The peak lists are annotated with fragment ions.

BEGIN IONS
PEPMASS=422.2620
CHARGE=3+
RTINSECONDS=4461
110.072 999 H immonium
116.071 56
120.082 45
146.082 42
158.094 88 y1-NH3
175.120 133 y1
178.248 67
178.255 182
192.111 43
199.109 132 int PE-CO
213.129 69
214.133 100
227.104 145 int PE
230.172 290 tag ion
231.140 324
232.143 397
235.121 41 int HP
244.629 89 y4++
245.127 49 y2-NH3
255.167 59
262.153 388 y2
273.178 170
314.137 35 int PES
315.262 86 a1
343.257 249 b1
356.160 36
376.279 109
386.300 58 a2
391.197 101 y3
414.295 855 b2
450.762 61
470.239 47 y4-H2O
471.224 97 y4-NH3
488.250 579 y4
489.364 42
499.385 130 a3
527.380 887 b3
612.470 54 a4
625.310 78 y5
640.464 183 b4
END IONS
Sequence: (+229.16)-LALIHPESR (almost certain, 99%)
Chemical formula: C54[13C]4H98N15[15N]O15 | Matched intensity: 76% | Neutral mass: 1263.764 Da | Termini: one end was not made by the enzyme | Order taken from the database: none

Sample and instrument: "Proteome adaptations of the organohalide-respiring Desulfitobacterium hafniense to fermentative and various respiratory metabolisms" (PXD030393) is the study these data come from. The biological source of the sample is Desulfitobacterium hafniense DCB-2. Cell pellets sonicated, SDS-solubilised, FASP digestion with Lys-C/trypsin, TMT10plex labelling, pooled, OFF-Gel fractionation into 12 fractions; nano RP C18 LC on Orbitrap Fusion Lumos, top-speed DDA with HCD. Conditions of this sample: strain: DCB-2; material: cells; extract: OFF-Gel peptide fraction; fraction: 09. enzyme=trypsin. Setup: Orbitrap Fusion Lumos, HCD.